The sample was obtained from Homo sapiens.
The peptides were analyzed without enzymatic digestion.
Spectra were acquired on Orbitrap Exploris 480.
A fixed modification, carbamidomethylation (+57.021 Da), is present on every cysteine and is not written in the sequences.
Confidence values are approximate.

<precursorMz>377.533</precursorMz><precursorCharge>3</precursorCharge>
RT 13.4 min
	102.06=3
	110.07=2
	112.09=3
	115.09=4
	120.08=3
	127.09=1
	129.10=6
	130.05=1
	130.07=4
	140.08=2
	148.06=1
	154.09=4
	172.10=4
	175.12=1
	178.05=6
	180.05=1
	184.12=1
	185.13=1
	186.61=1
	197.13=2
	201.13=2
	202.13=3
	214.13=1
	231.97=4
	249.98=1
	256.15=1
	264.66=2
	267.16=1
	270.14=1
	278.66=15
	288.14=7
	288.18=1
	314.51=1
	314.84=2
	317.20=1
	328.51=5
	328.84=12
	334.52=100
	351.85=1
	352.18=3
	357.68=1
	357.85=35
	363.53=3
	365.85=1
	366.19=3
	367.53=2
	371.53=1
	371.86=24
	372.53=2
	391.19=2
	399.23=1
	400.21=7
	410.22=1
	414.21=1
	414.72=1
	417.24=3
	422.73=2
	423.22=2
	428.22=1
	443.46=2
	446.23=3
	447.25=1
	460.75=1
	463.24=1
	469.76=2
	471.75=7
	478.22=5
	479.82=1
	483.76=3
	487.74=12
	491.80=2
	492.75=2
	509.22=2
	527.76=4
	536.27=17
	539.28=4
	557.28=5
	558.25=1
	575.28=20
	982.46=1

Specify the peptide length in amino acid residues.
Length: 9 residues.

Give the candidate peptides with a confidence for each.
RGWRPSSRE (confidence 99%)

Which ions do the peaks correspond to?
148.06 [y1]; 391.19 [y3]; 478.22 [y4]; 575.28 [y5]; 288.14 [y5 2+]; 366.19 [y6 2+]; 487.74 [y8 2+]; 214.13 [b2]; 400.21 [b3]; 278.66 [b4 2+]; 414.21 [b7 2+]; 130.05 [y1-H2O]; 557.28 [y5-H2O]; 558.25 [y5-NH3]; 357.68 [y6-NH3 2+]; 539.28 [b4-NH3]; 270.14 [b4-NH3 2+]; 483.76 [b8-NH3 2+]; 371.53 [p-H2O 3+]; 371.86 [p-NH3 3+]; 102.06 [imm E]; 112.09 [imm R-NH3]

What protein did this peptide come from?
Chromogranin-A (CHGA, P10645), residues 392 to 400.

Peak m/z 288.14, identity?
m/z 288.14 is identified as y5 2+, representing the last 5 residues (PSSRE), charge 2+.

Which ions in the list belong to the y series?
y1, y3, y4, y5, y6 and y8.